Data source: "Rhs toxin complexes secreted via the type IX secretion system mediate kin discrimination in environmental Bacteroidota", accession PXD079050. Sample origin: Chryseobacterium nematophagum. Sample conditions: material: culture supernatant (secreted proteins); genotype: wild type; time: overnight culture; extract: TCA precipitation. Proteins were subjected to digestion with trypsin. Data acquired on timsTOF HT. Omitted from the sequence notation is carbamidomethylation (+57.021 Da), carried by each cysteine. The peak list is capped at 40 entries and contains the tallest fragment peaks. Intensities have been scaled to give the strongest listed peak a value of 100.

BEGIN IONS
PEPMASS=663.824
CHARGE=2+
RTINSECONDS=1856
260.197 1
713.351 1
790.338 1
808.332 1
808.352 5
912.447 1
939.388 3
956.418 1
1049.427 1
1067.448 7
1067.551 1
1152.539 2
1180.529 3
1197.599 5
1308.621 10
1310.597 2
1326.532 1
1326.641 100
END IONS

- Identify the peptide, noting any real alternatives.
  EERYTEMQLK, confident

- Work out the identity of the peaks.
  y2	260.197
y7	912.447
y9	1197.599
b6	808.352
b7	939.388
b8	1067.448
b9	1180.529
b6-H2O	790.338
b8-H2O	1049.427
a9	1152.539
parent	1326.641

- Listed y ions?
  y2, y7 and y9.

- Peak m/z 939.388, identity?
  The ion b7 gives the peak at m/z 939.388; it corresponds to the first 7 residues (EERYTEM), charge 1+.

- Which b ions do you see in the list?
  b6, b7, b8 and b9.